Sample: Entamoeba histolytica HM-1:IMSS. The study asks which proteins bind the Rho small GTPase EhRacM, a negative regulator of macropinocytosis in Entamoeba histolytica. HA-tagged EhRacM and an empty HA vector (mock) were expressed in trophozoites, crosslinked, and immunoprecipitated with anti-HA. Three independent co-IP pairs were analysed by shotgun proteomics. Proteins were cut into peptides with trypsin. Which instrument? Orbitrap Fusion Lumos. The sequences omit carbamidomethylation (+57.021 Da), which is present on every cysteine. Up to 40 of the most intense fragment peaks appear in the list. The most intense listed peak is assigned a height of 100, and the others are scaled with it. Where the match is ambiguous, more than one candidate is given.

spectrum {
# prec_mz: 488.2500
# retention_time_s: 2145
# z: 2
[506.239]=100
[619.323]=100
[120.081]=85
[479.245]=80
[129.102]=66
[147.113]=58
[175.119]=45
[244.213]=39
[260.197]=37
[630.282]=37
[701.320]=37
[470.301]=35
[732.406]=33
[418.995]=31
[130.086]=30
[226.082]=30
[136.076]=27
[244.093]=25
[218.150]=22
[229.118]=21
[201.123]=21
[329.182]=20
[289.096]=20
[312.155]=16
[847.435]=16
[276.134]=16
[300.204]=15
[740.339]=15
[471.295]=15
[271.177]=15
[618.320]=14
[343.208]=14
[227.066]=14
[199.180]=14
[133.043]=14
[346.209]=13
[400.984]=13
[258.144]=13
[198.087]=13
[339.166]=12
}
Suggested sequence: QDILCQAK
Probability: 0.99
Chemical formula: C40H70N12O14S
Calculated mass: 974.4855 Da
Error: -0.1 ppm
Explained intensity: 57%
Cleavages seen: 7 of 7
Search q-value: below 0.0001
Precursor neutral mass: 974.485 Da
Residues the ladder does not order: none
Assigned peaks:
y1 147.113
y2 218.150
y3 346.209
y4 506.239
y5 619.323
y6 732.406
y7 847.435
b2 244.093
y1-18 129.102
y1-17 130.086
y2-17 201.123
b2-18 226.082
b2-17 227.066
b3-18 339.166
b6-18 740.339
a3 329.182
precursor-18^2 479.245
int DI 229.118
int CQ 289.096
imm C(cam) 133.043